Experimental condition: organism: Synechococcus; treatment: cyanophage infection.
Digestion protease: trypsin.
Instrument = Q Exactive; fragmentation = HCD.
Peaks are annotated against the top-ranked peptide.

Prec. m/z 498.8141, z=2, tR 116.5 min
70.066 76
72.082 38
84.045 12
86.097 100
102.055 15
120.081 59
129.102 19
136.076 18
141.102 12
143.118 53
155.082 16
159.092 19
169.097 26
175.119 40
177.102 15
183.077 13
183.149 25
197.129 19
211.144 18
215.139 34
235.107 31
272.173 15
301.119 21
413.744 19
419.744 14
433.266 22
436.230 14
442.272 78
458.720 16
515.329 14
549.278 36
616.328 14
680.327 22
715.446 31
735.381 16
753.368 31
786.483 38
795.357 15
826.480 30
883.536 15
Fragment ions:
175.119	y1 +R
515.329	y4 +QVL
715.446	y6 +TV
786.483	y7 +A
883.536	y8 +P
442.272	y8(2+)
211.144	b2 +LP
433.266	y8-H2O(2+)
183.149	a2
141.102	internal PA-CO
169.097	internal PA
70.066	imm P
72.082	imm V
84.045	imm Q-NH3
86.097	imm L/I
Putative IDs:
- LPATVQVLR, 99%
Molecular formula: C45H81N13O12
Calculated monoisotopic mass: 995.6128 Da
Precursor error: +0.9 ppm
Cleavages seen: 5 of 8
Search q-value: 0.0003